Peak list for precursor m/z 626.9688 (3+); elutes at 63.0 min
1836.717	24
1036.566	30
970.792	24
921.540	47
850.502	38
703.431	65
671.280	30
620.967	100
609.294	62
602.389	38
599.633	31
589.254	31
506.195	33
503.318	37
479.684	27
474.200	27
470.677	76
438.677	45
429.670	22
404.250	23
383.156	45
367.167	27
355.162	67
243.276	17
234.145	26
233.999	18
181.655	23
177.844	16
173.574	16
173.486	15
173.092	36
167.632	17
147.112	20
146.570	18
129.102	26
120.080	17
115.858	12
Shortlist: {"EAM[Oxidation]KDDHDAFTVVIGSK": "near certain, 99%"}
PTMs: oxidation on M3
Chemical formula: C80H127N21O29S
Monoisotopic mass: 1877.8829 Da
Matched intensity: 52%
Cleavages seen: 9 of 16
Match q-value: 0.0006
Observed mass: 1877.885 Da
What each peak is:
120.080 → Imm-F
129.102 → y1-H2O
147.112 → y1
173.092 → a2
234.145 → y2
404.250 → y4
470.677 → b8-H2O 2+
479.684 → b8 2+
503.318 → y5
506.195 → b9-H2O 2+
602.389 → y6
620.967 → precursor-H2O 3+
703.431 → y7
850.502 → y8
921.540 → y9
1036.566 → y10

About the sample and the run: Source species: Arabidopsis thaliana. Digestion: trypsin. The data come from LTQ Orbitrap.